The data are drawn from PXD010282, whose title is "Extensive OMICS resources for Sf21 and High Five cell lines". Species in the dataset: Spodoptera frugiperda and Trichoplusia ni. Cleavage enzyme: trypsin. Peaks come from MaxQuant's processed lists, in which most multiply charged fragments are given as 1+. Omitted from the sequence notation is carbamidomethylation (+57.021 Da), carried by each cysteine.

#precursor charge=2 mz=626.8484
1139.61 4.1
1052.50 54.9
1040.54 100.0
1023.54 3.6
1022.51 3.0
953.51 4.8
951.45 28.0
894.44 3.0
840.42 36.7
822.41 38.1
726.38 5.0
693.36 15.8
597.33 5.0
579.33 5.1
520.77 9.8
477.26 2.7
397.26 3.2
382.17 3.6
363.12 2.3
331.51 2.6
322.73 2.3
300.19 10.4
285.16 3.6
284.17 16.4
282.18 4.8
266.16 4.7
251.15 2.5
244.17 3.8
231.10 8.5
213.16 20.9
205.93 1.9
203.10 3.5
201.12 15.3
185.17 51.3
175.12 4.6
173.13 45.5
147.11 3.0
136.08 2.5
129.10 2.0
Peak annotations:
- y1 +K, 147.11
- y2 +H, 284.17
- y3 +I, 397.26
- y5 +AE, 597.33
- y6 +E, 726.38
- y7 +N, 840.42
- y8 +L, 953.51
- y8 2+, 477.26
- y9 +S, 1040.54
- y9 2+, 520.77
- y10 +V, 1139.61
- b2 +IV, 213.16
- b3 +S, 300.19
- y1-H2O, 129.10
- y2-H2O, 266.16
- y5-H2O, 579.33
- y7-H2O, 822.41
- y9-H2O, 1022.51
- b3-H2O, 282.18
- a2, 185.17
- int SL-CO, 173.13
- int SL, 201.12
- int IH, 251.15
First choice: IVSLNEAEIHK 99%
Modifications: none
Chemical formula: C55H93N15O18
Precursor error: -0.0 ppm
Matched intensity: 73%
Bond coverage: 9 of 10
Organism: Trichoplusia ni
Precursor neutral mass: 1251.682 Da